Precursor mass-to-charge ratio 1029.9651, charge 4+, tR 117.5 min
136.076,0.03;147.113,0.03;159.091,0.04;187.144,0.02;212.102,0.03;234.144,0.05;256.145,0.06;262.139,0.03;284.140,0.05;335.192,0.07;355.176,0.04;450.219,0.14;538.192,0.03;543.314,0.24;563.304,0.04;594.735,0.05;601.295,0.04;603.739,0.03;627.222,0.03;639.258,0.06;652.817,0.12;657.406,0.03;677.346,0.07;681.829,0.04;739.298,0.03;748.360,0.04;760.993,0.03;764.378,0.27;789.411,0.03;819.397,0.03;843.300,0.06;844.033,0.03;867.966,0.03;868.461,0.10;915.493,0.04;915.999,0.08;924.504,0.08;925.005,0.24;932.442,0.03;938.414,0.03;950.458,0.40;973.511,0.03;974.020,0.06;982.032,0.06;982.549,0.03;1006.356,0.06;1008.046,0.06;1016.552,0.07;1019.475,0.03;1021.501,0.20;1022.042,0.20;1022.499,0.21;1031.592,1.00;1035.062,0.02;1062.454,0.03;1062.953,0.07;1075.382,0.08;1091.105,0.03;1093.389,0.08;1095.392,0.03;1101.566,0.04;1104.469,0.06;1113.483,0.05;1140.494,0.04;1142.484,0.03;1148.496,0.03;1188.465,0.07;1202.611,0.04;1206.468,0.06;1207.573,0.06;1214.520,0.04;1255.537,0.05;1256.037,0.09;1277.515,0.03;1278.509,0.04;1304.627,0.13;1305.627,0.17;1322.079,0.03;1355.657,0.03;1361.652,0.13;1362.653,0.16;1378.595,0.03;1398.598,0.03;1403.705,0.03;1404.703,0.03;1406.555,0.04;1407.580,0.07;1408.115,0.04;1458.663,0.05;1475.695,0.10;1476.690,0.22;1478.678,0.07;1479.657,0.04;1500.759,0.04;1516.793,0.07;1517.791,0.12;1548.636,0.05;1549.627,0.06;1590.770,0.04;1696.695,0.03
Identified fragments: 950.458 (y8), 764.378 (y7), 1022.499 (y9 iso1), 1021.501 (y9), 1305.627 (y11 iso1), 1362.653 (y12 iso1), 450.219 (y4), 1304.627 (y11), 1361.652 (y12), 652.817 (y11²⁺), 1475.695 (y13), 1256.037 (b23-H2O²⁺), 677.346 (y6), 335.192 (y3), 1062.953 (b19²⁺), 1104.469 (b20-H2O²⁺), 1207.573 (y10), 1549.627 (b14), 1113.483 (b20²⁺), 1458.663 (y13-NH3), 234.144 (y2), 355.176 (internal PWA), 159.091 (immonium W), 1140.494 (b21-NH3²⁺), 563.304 (y5), 1214.520 (b22²⁺), 1278.509 (b11), 1696.695 (b15), 1355.657 (y25²⁺), 1378.595 (b25²⁺), 938.414 (b26³⁺), 1398.598 (b26-NH3²⁺), 136.076 (immonium Y), 147.113 (y1), 932.442 (y8-H2O)
Proposed peptides:
1. [Carbamyl]-HM[Oxidation]NADTDYSIAEAAFNKGETAMTINGPWAWSNIDTSK (80%)
2. something unlisted (20%)

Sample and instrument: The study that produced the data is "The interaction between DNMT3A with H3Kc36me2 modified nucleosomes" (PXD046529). Organism: Homo sapiens. Digestion enzyme: trypsin. The mass spectrometer was Orbitrap Fusion Lumos.